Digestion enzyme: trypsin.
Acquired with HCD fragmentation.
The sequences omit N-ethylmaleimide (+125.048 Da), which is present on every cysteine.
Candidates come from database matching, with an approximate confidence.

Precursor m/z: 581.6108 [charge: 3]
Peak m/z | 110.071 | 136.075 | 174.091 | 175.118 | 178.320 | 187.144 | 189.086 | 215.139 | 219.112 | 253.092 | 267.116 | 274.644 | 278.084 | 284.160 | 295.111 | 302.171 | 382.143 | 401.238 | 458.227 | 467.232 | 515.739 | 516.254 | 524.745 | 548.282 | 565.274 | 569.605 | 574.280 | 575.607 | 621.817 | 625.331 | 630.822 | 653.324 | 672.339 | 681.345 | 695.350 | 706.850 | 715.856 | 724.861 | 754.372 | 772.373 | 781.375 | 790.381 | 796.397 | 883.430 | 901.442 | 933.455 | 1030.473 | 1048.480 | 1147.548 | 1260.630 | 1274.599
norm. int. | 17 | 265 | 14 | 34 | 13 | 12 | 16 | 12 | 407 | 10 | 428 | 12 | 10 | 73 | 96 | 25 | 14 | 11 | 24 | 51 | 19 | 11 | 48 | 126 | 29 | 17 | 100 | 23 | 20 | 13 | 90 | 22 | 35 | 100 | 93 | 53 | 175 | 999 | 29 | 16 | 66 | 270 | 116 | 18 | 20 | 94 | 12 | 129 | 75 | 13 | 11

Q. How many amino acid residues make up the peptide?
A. The peptide is 14 residues long.

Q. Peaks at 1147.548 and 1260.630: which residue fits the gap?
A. Gap: 113.082 | Match: leucine or isoleucine (L/I) | Residue mass: 113.084

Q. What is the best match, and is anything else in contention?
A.
* YMSTIVDHTFPFER - very high

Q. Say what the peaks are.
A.
110.071	imm. H
136.075	imm. Y
175.118	y1
187.144	internal-TI-CO
189.086	internal-ST
215.139	internal-TI
253.092	internal-DH
267.116	a2
274.644	y4++
284.160	internal-STI-H2O
295.111	b2
302.171	internal-STI
382.143	b3
401.238	internal-STIV
458.227	y7-H2O++
467.232	y7++
515.739	b9-H2O++
524.745	b9++
548.282	y4
565.274	y9-H2O++
574.280	y9++
575.607	p-H2O+++
621.817	y10-H2O++
630.822	y10++
672.339	y11-H2O++
681.345	y11++
715.856	y12-H2O++
724.861	y12++
781.375	y13-H2O++
790.381	y13++
796.397	y6
933.455	y7
1030.473	b9-H2O
1048.480	b9
1147.548	y9
1260.630	y10

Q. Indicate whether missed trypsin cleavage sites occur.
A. Missed cleavages: none.

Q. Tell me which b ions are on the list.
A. b2, b3 and b9.

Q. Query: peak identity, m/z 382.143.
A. At m/z 382.143: b3, corresponding to the first 3 residues (YMS), charge 1+.

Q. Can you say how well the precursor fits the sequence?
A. m/z (calc) = 581.6117; error = -1.6 ppm.